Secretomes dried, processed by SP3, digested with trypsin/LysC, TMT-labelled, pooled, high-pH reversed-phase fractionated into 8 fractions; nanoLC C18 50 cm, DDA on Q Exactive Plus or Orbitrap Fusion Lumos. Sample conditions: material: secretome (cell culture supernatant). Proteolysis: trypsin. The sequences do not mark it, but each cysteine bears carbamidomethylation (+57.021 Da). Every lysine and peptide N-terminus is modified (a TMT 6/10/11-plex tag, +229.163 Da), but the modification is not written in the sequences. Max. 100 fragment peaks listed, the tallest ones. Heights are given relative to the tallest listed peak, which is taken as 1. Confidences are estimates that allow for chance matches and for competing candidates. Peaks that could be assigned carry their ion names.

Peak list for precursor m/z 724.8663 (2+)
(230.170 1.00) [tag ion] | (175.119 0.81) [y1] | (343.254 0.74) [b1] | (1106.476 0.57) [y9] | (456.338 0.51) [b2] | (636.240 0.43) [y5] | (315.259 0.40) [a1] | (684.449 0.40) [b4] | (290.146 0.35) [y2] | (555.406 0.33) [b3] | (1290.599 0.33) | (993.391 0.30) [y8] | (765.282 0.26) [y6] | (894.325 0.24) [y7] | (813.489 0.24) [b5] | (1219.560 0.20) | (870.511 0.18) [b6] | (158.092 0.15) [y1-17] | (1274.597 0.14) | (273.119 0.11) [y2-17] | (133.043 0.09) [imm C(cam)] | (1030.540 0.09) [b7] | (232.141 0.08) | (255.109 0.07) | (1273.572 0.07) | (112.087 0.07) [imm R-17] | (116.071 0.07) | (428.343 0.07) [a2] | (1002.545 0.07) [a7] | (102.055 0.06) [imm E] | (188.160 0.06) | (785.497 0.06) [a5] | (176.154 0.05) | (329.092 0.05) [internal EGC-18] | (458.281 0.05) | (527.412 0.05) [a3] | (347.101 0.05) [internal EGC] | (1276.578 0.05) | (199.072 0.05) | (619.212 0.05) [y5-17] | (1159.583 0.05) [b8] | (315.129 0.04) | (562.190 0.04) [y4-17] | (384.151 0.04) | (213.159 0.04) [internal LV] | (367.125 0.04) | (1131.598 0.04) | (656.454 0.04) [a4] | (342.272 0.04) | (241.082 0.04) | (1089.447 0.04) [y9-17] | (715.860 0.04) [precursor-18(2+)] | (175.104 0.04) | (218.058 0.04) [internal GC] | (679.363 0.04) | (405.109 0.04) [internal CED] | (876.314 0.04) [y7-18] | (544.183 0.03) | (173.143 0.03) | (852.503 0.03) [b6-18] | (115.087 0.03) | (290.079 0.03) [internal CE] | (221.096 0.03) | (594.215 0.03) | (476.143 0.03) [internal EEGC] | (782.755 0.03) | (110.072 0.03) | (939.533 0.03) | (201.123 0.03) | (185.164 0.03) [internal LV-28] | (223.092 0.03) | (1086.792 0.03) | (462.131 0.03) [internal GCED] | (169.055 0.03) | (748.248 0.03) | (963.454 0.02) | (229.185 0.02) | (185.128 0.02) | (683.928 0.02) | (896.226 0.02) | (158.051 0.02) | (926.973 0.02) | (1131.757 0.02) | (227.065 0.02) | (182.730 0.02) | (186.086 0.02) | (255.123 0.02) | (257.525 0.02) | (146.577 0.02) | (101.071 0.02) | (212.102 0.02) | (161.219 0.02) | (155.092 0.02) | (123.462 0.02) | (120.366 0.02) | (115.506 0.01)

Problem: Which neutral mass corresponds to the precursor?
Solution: Mass (neutral) 1447.718 Da, computed as (m/z − 1.00728) × 2.

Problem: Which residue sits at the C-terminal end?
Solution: R, that is, arginine.

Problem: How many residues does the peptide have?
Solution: 10 amino acid residues.

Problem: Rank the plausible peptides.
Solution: LLVEEGCEDR [99%]

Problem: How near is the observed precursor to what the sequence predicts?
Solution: The calculated m/z equals 724.8663; accordingly, the error equals 0.0 ppm.

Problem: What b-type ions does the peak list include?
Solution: b1, b2, b3, b4, b5, b6, b7 and b8.

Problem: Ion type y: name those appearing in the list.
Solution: y1, y2, y5, y6, y7, y8 and y9.